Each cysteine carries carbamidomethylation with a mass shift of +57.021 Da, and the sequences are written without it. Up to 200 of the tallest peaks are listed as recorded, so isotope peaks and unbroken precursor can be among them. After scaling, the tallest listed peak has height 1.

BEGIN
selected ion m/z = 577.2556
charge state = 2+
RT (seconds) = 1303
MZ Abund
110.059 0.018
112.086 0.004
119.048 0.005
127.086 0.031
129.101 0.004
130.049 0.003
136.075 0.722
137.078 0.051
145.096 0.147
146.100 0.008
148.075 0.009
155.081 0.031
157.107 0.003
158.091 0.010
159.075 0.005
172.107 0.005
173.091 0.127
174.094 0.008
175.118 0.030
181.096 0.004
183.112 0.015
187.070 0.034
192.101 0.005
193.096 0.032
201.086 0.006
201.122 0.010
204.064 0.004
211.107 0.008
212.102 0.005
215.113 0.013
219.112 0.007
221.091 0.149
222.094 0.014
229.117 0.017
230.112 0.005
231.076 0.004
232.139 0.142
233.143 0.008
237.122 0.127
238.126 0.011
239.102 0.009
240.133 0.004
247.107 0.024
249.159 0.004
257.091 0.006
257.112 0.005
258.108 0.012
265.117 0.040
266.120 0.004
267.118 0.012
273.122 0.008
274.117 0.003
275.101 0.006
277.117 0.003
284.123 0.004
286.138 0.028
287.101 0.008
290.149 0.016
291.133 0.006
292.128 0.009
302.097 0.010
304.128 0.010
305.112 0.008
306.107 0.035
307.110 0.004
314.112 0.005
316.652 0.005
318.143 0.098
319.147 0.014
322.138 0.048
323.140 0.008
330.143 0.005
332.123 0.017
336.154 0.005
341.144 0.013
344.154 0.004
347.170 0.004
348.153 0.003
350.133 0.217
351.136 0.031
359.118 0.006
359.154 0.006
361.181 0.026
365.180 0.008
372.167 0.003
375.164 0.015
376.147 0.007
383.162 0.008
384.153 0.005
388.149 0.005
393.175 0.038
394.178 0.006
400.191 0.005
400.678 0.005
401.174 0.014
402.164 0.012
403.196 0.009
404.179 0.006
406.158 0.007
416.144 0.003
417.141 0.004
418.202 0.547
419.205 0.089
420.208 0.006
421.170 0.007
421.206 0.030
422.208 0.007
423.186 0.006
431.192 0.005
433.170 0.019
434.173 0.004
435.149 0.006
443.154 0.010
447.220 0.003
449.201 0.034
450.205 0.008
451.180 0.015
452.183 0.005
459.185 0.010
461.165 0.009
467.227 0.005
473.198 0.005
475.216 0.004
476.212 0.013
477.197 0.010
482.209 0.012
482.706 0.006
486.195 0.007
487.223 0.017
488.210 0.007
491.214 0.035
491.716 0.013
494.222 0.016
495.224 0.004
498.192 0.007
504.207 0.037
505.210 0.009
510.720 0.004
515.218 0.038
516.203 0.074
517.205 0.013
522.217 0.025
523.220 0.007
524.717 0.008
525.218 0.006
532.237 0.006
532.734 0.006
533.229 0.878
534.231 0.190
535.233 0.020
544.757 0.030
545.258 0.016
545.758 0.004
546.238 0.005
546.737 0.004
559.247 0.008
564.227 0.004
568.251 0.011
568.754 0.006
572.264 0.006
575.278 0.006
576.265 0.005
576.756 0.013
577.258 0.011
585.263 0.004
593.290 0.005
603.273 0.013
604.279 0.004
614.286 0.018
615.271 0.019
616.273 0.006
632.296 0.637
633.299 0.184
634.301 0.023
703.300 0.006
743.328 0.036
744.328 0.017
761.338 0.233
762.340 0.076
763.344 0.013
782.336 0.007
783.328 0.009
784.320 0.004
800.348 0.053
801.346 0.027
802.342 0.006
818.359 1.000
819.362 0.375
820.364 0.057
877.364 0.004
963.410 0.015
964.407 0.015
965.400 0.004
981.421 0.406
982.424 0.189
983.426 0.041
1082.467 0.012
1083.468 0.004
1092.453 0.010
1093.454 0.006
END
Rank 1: ATYGEVN[+0.9840]GEGR, high, 99%
Formula: C47H72N14O20
Calculated monoisotopic mass: 1152.5047 Da
Mass error: -7.0 ppm
Intensity explained: 91%
From protein: Nicotinamide phosphoribosyltransferase (Fjoh_0745, A5FLZ1)
Location: 404-414
Species: Flavobacterium johnsoniae
Fragment annotation: imm. R-NH3 (112.086); imm. Y (136.075); imm. Y iso1 (137.078); a2 (145.096); a2 iso1 (146.100); b2-H2O (155.081); y1-H2O (157.107); y1-NH3 (158.091); GE-CO internal (159.075); b2 (173.091); b2 iso1 (174.094); y1 (175.118); GE internal (187.070); YG-CO internal (193.096); EV-CO internal (201.122); EV-H2O internal (211.107); y2-NH3 (215.113); YG internal (221.091); YG internal iso1 (222.094); EV internal (229.117); y2 (232.139); y2 iso1 (233.143); TY-CO internal (237.122); TY-CO internal iso1 (238.126); TY-H2O internal (247.107); TY internal (265.117); TY internal iso1 (266.120); y5++ (267.118); GEV internal (286.138); N[+0.9840]GE internal (302.097); TYG-H2O internal (304.128); y6++ (316.652); b3-H2O (318.143); b3-H2O iso1 (319.147); TYG internal (322.138); TYG internal iso1 (323.140); YGE-H2O internal (332.123); b3 (336.154); y3-NH3 (344.154); YGE internal (350.133); YGE internal iso1 (351.136); N[+0.9840]GEG internal (359.118); y3 (361.181); a4 (365.180); y7-H2O++ (372.167); b4-H2O (375.164); b4 (393.175); b4 iso1 (394.178); y4-H2O (400.191); y8-H2O++ (400.678); y4-NH3 (401.174); y4 (418.202); y4 iso1 (419.205); y4 iso2 (420.208); YGEV internal (449.201); YGEV internal iso1 (450.205); TYGE internal (451.180); TYGE internal iso1 (452.183); y9-H2O++ (482.209); y9++ (491.214); y9++ iso1 (491.716); a5 (494.222); a5 iso1 (495.224); b5-H2O (504.207); b5-H2O iso1 (505.210); y5-H2O (515.218); y5-NH3 (516.203); y5-NH3 iso1 (517.205); b5 (522.217); b5 iso1 (523.220); y5 (533.229); y5 iso1 (534.231); y5 iso2 (535.233); precursor-H2O++ (568.251); precursor-H2O++ iso1 (568.754); precursor++ (577.258); b6-H2O (603.273); b6-H2O iso1 (604.279); y6-H2O (614.286); y6-NH3 (615.271); y6-NH3 iso1 (616.273); y6 (632.296); y6 iso1 (633.299); y6 iso2 (634.301); y7-H2O (743.328); y7-H2O iso1 (744.328); y7 (761.338); y7 iso1 (762.340); y7 iso2 (763.344); y8-H2O (800.348); y8-H2O iso1 (801.346); y8-H2O iso2 (802.342); y8 (818.359); y8 iso1 (819.362); y8 iso2 (820.364); y9-H2O (963.410); y9-H2O iso1 (964.407); y9 (981.421); y9 iso1 (982.424); y9 iso2 (983.426); y10 (1082.467); y10 iso1 (1083.468)

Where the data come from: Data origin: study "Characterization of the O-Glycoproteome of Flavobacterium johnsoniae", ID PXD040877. Source species: Flavobacterium johnsoniae UW101. Experimental condition: strain: UW101; material: soluble fraction; extract: SDS-PAGE gel bands, trypsin digest. Digestion was done with trypsin. Instrument = Orbitrap Fusion Lumos.